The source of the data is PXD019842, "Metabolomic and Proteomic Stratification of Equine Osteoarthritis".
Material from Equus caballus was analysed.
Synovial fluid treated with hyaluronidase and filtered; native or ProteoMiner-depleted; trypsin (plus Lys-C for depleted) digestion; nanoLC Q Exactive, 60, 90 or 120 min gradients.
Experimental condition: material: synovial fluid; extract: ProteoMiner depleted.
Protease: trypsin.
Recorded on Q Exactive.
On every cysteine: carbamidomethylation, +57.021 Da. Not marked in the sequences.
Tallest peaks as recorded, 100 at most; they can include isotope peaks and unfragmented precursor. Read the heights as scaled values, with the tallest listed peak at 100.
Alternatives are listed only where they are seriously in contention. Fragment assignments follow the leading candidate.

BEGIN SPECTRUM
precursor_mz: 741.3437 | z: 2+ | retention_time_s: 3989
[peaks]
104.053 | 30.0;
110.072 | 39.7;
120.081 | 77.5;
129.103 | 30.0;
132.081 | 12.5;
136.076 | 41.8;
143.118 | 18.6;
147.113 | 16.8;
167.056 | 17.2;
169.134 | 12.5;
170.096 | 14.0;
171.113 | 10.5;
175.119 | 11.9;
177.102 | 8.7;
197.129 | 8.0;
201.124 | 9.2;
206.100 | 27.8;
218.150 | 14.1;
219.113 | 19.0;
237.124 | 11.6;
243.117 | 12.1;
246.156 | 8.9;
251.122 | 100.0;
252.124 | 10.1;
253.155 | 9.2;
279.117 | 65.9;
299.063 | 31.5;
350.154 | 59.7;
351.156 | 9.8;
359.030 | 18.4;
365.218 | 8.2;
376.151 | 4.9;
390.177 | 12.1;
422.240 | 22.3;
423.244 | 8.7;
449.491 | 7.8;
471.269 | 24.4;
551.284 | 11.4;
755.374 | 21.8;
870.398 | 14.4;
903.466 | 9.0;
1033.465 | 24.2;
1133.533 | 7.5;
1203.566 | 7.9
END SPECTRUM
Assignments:
147.113 y1 +K
218.150 y2 +A
365.218 y3 +F
422.240 y4 +G
551.284 y5 +E
755.374 y7 +GF
870.398 y8 +D
1033.465 y9 +Y
1203.566 y11 +AV
279.117 b2 +MF
350.154 b3 +A
129.103 y1-H2O
201.124 y2-NH3
251.122 a2
143.118 internal-AV-CO
171.113 internal-AV
219.113 internal-FA
104.053 imm M
120.081 imm F
136.076 imm Y
252.124 a2 M+1
351.156 b3 M+1
423.244 y4 M+1
Candidates, best first:
- MFAVYDGFEGFAK	99%
Modifications: none
Calculated monoisotopic mass: 1480.6697 Da
Precursor error: +2.1 ppm
Share of listed intensity explained: 67%
Backbone bonds with an ion: 10 of 12
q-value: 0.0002
Protein's organism: Equus caballus
Order not shown by the fragments: M1-F2, G7-F8